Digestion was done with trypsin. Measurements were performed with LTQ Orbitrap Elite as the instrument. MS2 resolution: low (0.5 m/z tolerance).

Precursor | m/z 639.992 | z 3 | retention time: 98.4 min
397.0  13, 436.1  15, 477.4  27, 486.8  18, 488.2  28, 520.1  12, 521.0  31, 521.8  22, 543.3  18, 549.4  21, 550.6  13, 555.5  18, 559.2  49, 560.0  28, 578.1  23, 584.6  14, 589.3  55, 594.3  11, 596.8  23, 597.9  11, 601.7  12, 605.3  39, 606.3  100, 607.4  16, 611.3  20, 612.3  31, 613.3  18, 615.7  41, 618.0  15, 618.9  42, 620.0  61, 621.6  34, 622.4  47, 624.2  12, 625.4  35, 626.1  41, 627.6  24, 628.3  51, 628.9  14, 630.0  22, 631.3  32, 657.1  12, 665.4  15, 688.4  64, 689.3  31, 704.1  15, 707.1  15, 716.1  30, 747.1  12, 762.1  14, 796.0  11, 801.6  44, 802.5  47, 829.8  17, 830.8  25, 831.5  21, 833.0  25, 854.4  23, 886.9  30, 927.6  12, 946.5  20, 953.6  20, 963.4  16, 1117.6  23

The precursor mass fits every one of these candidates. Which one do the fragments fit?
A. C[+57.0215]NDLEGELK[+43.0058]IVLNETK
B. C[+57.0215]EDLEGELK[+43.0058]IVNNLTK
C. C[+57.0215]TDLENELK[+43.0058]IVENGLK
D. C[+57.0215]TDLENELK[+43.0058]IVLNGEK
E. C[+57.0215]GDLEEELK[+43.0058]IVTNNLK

Candidate E.

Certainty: fairly confident
Fragment ions:
- 486.8: y8++
- 488.2: y4+
- 543.3: y9++
- 559.2: b9++
- 589.3: y5+
- 615.7: b10++
- 665.4: b11++
- 688.4: y6+
- 689.3: y6+ iso1
- 704.1: b6+
- 716.1: b12++
- 801.6: y7+
- 829.8: b14++
- 946.5: b8+
- 1117.6: b9+